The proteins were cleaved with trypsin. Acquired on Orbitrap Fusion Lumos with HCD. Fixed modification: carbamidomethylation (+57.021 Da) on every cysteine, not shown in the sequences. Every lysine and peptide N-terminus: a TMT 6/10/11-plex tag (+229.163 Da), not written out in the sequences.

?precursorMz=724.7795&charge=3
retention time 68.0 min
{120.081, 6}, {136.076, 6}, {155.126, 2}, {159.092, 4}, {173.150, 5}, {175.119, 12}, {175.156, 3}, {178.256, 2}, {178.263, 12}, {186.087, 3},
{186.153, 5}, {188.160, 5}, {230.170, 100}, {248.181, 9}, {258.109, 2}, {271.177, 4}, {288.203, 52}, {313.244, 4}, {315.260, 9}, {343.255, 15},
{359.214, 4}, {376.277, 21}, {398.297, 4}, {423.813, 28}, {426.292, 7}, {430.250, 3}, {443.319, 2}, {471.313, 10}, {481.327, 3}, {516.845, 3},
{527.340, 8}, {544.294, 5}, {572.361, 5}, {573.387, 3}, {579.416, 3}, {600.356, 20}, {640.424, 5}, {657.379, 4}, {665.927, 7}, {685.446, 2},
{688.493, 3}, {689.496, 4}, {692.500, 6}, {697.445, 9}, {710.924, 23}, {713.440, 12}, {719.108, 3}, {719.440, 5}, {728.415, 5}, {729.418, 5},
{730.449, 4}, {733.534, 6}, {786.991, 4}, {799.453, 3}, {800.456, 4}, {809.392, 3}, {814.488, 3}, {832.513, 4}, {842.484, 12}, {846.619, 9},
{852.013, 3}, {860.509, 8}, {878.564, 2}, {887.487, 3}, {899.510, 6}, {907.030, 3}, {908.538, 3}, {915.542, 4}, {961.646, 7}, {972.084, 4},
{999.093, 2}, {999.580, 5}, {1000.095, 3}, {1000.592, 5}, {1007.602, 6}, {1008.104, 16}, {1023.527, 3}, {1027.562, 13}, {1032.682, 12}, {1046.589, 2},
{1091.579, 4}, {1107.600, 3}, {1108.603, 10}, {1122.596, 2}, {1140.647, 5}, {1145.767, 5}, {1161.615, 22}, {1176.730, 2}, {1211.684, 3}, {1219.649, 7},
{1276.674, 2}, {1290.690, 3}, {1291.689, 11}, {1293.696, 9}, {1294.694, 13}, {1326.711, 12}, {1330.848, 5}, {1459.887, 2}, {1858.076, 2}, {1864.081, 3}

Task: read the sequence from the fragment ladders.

The precursor at m/z 724.7795, charge 3+, has a neutral mass of 2171.317 Da.

The y ladder begins at 19.018 (water plus a proton) and is read from the C-terminus:
y1 376.277: +357.259 = K(+229.16)
y2 733.534: +357.257 = K(+229.16)
y3 846.619: +113.085 = L/I
y4 961.646: +115.027 = D
y5 1032.682: +71.036 = A
y6 1145.767: +113.085 = L/I
y8 1330.848: +185.081 = a mass that would fit A + N, or G + Q
y9 1459.887: +129.039 = E
MH+ - last y ion: 712.44 = residues not identified by this step

b ladder from the N-terminus, baseline proton = 1.007:
b1 343.255: +342.248 = L/I with the terminal +229.16
b2 471.313: +128.058 = Q
b3 600.356: +129.043 = E
b4 713.440: +113.084 = L/I
b5 842.484: +129.044 = E
b6 899.510: +57.026 = G
b7 1027.562: +128.052 = Q
b8 1140.647: +113.085 = L/I
b9 1211.684: +71.037 = A
b10 1326.711: +115.027 = D
Last b ion to whole peptide (MH+, less water): 827.60 = residues not identified by this step

The match is the peptide LQELEGQIADLKK. Its calculated mass is 2171.313 Da. Note that the steps do not separate L from I.

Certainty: 99%
Peak annotations:
230.170 → intact tag
315.260 → a1+
343.255 → b1+
376.277 → y1+
423.813 → y3++
443.319 → a2+
471.313 → b2+
481.327 → y4++
516.845 → y5++
572.361 → a3+
573.387 → y6++
600.356 → b3+
665.927 → y8++
685.446 → a4+
713.440 → b4+
719.108 → precursor-NH3+++
719.440 → precursor-NH3+++ isotope
730.449 → y9++
733.534 → y2+
786.991 → y10++
814.488 → a5+
842.484 → b5+
846.619 → y3+
899.510 → b6+
907.030 → y12-NH3++
915.542 → y12++
961.646 → y4+
1027.562 → b7+
1032.682 → y5+
1140.647 → b8+
1145.767 → y6+
1211.684 → b9+
1326.711 → b10+
1330.848 → y8+
1459.887 → y9+